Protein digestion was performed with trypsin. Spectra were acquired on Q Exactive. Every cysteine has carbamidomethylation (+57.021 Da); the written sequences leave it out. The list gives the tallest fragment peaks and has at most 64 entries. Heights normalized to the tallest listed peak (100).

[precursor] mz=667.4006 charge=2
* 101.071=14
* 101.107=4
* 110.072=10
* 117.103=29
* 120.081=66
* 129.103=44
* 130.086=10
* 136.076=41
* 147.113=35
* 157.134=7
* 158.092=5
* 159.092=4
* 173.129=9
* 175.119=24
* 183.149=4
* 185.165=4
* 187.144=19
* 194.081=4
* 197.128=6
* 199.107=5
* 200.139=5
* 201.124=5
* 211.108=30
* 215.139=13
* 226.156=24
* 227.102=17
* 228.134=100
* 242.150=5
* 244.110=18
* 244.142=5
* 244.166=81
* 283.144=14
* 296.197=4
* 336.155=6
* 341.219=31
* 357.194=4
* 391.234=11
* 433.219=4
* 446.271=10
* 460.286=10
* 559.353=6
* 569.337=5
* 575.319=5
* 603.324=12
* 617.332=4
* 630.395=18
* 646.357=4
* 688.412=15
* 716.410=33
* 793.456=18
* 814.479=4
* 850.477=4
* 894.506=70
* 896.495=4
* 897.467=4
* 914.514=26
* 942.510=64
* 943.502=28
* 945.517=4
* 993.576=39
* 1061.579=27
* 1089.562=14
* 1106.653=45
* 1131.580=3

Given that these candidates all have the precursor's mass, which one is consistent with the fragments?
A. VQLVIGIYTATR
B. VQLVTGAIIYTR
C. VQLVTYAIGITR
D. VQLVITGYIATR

It's C: VQLVTYAIGITR. Ion matches (b and y): 6 for A, 7 for B, 10 for C and 7 for D.

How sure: strong, 90%
Assigned peaks:
m/z 101.071: Q immonium
m/z 136.076: Y immonium
m/z 158.092: y1-NH3
m/z 175.119: y1
m/z 200.139: a2
m/z 211.108: b2-NH3
m/z 228.134: b2
m/z 242.150: int(AIG)
m/z 336.155: int(TYA)
m/z 341.219: b3
m/z 446.271: y4
m/z 559.353: y5
m/z 630.395: y6
m/z 793.456: y7
m/z 894.506: y8
m/z 993.576: y9
m/z 1106.653: y10